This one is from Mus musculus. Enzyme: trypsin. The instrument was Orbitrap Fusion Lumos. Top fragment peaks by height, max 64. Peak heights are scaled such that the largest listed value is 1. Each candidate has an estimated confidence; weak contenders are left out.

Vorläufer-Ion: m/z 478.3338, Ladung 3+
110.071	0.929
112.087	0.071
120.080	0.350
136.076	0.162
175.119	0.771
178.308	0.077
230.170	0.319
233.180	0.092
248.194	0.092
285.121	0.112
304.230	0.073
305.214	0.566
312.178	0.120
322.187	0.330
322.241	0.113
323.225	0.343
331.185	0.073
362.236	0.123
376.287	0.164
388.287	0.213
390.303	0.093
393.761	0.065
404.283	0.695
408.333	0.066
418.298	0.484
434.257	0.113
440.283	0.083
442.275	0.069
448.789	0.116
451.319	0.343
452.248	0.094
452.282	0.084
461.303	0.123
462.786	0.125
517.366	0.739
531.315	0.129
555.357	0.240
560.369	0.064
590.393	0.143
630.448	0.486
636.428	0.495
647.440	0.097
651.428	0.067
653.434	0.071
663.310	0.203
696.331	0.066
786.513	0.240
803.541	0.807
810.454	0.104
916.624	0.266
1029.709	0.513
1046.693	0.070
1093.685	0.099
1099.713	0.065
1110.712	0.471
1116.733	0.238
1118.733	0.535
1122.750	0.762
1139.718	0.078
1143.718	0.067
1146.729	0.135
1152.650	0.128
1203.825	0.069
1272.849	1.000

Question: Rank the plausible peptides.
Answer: [TMTpro]-VIIPVK[TMTpro]R (fairly high, 90%)

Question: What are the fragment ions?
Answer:
112.087: imm R-NH3
175.119: y1
305.214: tag ion
376.287: a1
393.761: y4-NH3^2
404.283: b1
517.366: b2
590.393: y2-NH3
630.448: b3
786.513: y4-NH3
803.541: y4
916.624: y5
1029.709: y6

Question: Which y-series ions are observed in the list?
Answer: y1, y4, y5 and y6.

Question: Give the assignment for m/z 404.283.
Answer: The ion at m/z 404.283 is b1, corresponding to the first residue (V), charge 1+.